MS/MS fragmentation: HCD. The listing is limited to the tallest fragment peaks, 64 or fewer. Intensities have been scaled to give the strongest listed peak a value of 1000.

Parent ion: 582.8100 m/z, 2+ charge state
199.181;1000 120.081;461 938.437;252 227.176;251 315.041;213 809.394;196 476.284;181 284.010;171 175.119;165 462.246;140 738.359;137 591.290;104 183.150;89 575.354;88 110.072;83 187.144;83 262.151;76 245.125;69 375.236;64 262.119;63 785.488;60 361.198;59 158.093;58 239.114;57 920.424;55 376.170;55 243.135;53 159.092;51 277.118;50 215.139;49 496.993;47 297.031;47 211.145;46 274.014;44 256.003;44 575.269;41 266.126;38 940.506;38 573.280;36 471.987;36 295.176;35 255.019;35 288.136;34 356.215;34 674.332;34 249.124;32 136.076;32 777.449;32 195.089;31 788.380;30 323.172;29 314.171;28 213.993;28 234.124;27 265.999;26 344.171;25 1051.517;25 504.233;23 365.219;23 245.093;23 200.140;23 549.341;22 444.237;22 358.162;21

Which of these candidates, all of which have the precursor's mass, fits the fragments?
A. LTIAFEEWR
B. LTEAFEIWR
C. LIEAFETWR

Option: C; peptide: LIEAFETWR.

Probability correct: 90%
Fragment assignments: {"immonium F": 120.081, "y1-NH3": 158.093, "immonium W": 159.092, "y1": 175.119, "a2": 199.181, "int(IE-CO)": 215.139, "b2": 227.176, "int(IE)": 243.135, "int(FE-CO)": 249.124, "int(FE)": 277.118, "int(TW)": 288.136, "int(IEA)": 314.171, "y2-NH3": 344.171, "b3": 356.215, "y2": 361.198, "y3-H2O": 444.237, "y3": 462.246, "y4-H2O": 573.280, "y4": 591.290, "y5": 738.359, "y6": 809.394, "y7-H2O": 920.424, "y7": 938.437, "y8": 1051.517}